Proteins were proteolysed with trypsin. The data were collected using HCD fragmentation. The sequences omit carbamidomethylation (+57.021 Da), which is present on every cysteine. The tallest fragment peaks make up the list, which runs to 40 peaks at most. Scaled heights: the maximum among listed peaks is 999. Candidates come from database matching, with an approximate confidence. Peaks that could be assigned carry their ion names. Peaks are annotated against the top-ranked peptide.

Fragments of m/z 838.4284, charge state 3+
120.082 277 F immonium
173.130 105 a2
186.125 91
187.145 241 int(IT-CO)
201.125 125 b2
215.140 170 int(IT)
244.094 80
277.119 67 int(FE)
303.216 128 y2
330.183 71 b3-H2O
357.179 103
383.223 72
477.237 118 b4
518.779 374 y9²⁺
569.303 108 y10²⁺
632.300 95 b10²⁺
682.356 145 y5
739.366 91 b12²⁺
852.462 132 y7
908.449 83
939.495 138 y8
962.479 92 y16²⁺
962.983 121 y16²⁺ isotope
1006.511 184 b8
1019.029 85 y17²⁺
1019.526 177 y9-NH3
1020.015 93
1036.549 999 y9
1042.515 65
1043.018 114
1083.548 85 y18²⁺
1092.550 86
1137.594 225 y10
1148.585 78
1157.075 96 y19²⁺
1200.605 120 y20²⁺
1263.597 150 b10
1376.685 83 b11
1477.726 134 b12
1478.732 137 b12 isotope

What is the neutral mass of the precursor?
From (m/z − 1.00728) × 3 we get 2512.263 Da.

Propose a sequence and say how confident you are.
ISFELMREPCITPSGITYDRK
Posterior probability: 99%

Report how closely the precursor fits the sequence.
The theoretical m/z is 838.4224, which gives an error of +7.1 ppm.

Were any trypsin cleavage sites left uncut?
Missed after R7 and R20; count 2.